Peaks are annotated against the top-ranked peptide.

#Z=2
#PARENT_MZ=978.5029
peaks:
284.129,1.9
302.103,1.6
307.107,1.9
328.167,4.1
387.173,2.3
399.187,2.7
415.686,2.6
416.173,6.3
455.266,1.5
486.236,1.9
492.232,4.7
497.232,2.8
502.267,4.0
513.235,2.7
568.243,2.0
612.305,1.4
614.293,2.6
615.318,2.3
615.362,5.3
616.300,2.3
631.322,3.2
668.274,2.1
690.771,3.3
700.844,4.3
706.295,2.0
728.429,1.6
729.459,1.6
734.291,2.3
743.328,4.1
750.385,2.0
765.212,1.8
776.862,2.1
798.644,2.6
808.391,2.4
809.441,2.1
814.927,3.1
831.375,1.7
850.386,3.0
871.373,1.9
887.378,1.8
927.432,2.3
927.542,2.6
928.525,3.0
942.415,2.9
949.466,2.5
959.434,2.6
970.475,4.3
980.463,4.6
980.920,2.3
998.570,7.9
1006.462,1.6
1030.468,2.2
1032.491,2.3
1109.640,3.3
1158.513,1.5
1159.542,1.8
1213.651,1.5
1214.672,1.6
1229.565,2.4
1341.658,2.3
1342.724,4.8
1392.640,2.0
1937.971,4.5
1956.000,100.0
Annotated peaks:
502.27 → y4
615.36 → y5
728.43 → y6
927.54 → y8
998.57 → y9
1213.65 → y11
1342.72 → y12
814.93 → y15++
328.17 → b3
486.24 → b5
614.29 → b6
743.33 → b7
1341.66 → b13
1956.00 → precursor
Leading candidate: PMVSAQESQAQAILQQAR (very strong, 99%)
Chemical formula: C81H138N26O28S
Calculated mass: 1954.9895 Da
Precursor error: +0.9 ppm
Share of listed intensity explained: 53%
Backbone bonds with an ion: 9 of 17
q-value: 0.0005
Protein's organism: Mus musculus
Neutral mass: 1954.991 Da
Peptide ends: one end was not made by the enzyme
Residues whose order the peaks leave open: P1-V3, S4-A5, S8-Q9, Q11-A12, Q15-R18

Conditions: The sample material stems from Mus musculus. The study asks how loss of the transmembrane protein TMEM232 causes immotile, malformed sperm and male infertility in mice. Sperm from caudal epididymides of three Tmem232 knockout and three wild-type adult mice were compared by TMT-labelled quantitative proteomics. Experimental condition: material: sperm from caudal epididymis; time: 8 weeks old; multiplexed genotypes: Tmem232 knockout and wild type. Proteolysis was carried out with trypsin. The peptides were measured on timsTOF Pro. These are deconvoluted peaks, so an ion of higher charge, the precursor included, can appear at its 1+ m/z.